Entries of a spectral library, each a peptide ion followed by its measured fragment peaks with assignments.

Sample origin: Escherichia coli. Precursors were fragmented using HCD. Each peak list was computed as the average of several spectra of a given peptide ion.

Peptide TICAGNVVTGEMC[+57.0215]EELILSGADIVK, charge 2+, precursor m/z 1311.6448
187.145 = 116 = a2
212.104 = 41
213.161 = 59 = int IV
215.139 = 53 = b2
228.136 = 84
229.156 = 73 = y2-17
246.182 = 204 = y2
271.140 = 49 = int GNV
302.594 = 37
327.203 = 46
331.126 = 91 = int SGAD
341.219 = 107
342.177 = 53 = int AGNV
359.267 = 121 = y3
416.217 = 57
440.294 = 104
454.303 = 65
474.294 = 174 = y4
536.344 = 49
543.279 = 59
545.330 = 54 = y5
553.375 = 87
602.353 = 370 = y6
638.352 = 44
656.362 = 37
671.373 = 37 = y7-18
689.385 = 810 = y7
802.471 = 999 = y8
852.492 = 64
915.556 = 425 = y9
949.018 = 38
1027.578 = 50
1028.638 = 268 = y10
1140.656 = 41 = y11-17
1156.681 = 44
1157.689 = 305 = y11
1159.671 = 42
1166.572 = 63
1175.054 = 53
1233.580 = 46
1264.604 = 38
1268.695 = 38
1273.623 = 58
1282.114 = 49
1282.677 = 223
1286.734 = 254 = y12
1288.722 = 37
1411.802 = 74
1412.769 = 53
1421.698 = 41
1434.562 = 36
1435.584 = 39
1535.608 = 37
1583.905 = 82
1584.914 = 88
1630.691 = 48
1741.852 = 39
1761.767 = 40
1839.851 = 48
1878.027 = 38
1878.989 = 61
1895.072 = 69
1896.058 = 206
1897.053 = 347
Conf.: 99%

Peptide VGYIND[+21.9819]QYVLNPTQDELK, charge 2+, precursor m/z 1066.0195
147.113 = 326 = y1
175.121 = 381
197.129 = 217
226.119 = 329
229.155 = 319
230.115 = 342
244.130 = 557
260.199 = 456 = y2
280.423 = 207
302.584 = 580
315.208 = 210
320.161 = 812 = b3
326.209 = 658
337.225 = 316
340.163 = 312
365.219 = 255
371.232 = 435 = y3-18
389.241 = 313 = y3
413.241 = 747
428.217 = 592
453.246 = 254
484.324 = 221
504.269 = 281 = y4
527.281 = 469
581.332 = 312
594.327 = 680
680.402 = 528
684.305 = 463 = b6
734.430 = 336
737.427 = 228
740.392 = 298
751.445 = 270
752.441 = 629
779.469 = 403
830.429 = 571 = y7
838.473 = 738
849.891 = 313 = y14(2+)
852.446 = 229
871.895 = 263
911.929 = 239
923.705 = 415
923.971 = 999
924.140 = 401
936.409 = 485
952.558 = 489
966.454 = 426
987.987 = 304 = y16(2+)
1016.492 = 410 = y17(2+)
1035.510 = 358
1039.475 = 295
1044.498 = 254
1048.481 = 300
1057.519 = 967
1058.002 = 300
1070.464 = 249
1152.679 = 703
1156.634 = 524 = y10
1178.594 = 286
1301.617 = 588 = b11
1430.733 = 320 = y12-17
1469.717 = 273
1475.718 = 358
1698.794 = 432 = y14
1742.789 = 355 = b15
Conf.: 99%

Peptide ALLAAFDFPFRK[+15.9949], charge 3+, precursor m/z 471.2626
115.087 = 87
120.081 = 739 = imm. F
129.102 = 842
130.086 = 86
132.102 = 115
136.075 = 101
147.112 = 129
155.081 = 256
157.097 = 260
157.133 = 999 = a2
167.082 = 172
169.134 = 90
173.092 = 174
175.120 = 102
185.092 = 631
185.128 = 602 = b2
186.123 = 608
187.144 = 326
191.118 = 100
197.128 = 352
199.181 = 204
201.124 = 90
203.103 = 270
215.139 = 179
215.455 = 321
227.175 = 159
229.118 = 130
238.118 = 186
256.129 = 270
256.166 = 107 = int LAA
260.196 = 138
268.164 = 127
280.165 = 253
298.177 = 535
298.212 = 83 = b3
304.129 = 213
317.218 = 292
321.155 = 454
334.139 = 82 = int AFD
339.166 = 495
342.203 = 82
363.203 = 82
381.213 = 101
399.223 = 185
413.205 = 218
414.744 = 146
416.286 = 85
428.251 = 91
429.241 = 100
434.239 = 137
452.247 = 119
486.751 = 89 = y7(2+)
498.291 = 88
522.268 = 82 = y8(2+)
526.289 = 113
557.787 = 91 = y9(2+)
563.329 = 315 = y4
644.399 = 135
710.396 = 214 = y5
757.483 = 150
825.424 = 121 = y6
844.521 = 224
845.510 = 105
972.483 = 100 = y7
Conf.: 99%

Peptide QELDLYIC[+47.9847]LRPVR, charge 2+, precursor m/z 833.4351
120.081 = 843
129.102 = 648
130.086 = 216
136.076 = 726 = imm. Y
147.113 = 345
159.092 = 135
169.097 = 206
171.113 = 150
171.150 = 145
175.119 = 661 = y1
183.149 = 147
185.165 = 154
197.129 = 216 = int PV
199.181 = 240
201.124 = 257
212.103 = 204
213.087 = 148
215.139 = 212 = int EL-28
216.098 = 151
227.175 = 177
230.077 = 163
230.114 = 257 = a2
233.165 = 252
234.124 = 374
240.098 = 245 = b2-18
240.135 = 136
241.081 = 164 = b2-17
242.150 = 137
243.134 = 176 = int EL
258.109 = 381 = b2
258.145 = 154
261.159 = 272
262.118 = 418
272.172 = 493
343.160 = 194
354.166 = 169 = b3-17
361.188 = 287
371.193 = 134 = b3
371.240 = 999 = y3
421.185 = 161 = int C[+47.9847]LR
468.208 = 251 = b4-18
469.194 = 403 = b4-17
486.222 = 138 = b4
494.262 = 147
510.315 = 147 = y4-17
527.341 = 187 = y4
569.290 = 200
582.282 = 145 = b5-17
670.391 = 190
791.421 = 843 = y6
824.432 = 284 = precursor-18(2+)
904.506 = 514 = y7
926.469 = 136
983.563 = 277
1002.549 = 150
1003.538 = 140
1067.574 = 580 = y8
1124.643 = 252
1137.569 = 172
1180.659 = 224 = y9
1181.624 = 138
1295.675 = 187
1305.658 = 540
1326.711 = 182
Conf.: 99%